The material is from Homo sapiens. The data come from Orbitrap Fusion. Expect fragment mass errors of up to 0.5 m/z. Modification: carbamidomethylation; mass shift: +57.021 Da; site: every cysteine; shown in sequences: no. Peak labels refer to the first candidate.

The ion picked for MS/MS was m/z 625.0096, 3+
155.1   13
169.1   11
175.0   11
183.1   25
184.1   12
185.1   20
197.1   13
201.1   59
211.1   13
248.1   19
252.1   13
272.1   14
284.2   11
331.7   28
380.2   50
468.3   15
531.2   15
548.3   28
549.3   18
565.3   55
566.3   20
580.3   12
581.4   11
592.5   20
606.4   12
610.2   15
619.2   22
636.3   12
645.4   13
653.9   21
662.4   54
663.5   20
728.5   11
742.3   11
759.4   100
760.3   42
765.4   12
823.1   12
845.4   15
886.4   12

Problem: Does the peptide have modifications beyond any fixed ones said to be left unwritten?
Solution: Reportable modification: yes; a heavy SILAC label on K5, a heavy SILAC label on K10 and a heavy SILAC label on K17.

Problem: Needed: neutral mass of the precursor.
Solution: M = (m/z − 1.00728) × 3 = 1872.007 Da.

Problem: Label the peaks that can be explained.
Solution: 155.1 is y1 | 201.1 is a2 | 211.1 is b2-H2O | 284.2 is y2 | 331.7 is y6^2+ | 380.2 is y7^2+ | 468.3 is y4 | 548.3 is y5-NH3 | 565.3 is y5 | 566.3 is y5 isotope | 606.4 is b11^2+ | 619.2 is parent-H2O^3+ | 653.9 is y12^2+ | 662.4 is y6 | 663.5 is y6 isotope | 742.3 is y7-NH3 | 759.4 is y7 | 760.3 is y7 isotope | 765.4 is y14^2+ | 823.1 is y15^2+

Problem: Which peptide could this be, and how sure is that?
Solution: EVDSK(+8.01)PVSQK(+8.01)PPPPSEK(+8.01)
Posterior probability: 0.99
Other candidates: nothing close

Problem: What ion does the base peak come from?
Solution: The peak at m/z 759.4 comes from y7, that is, the last 7 residues (PPPPSEK), charge 1+.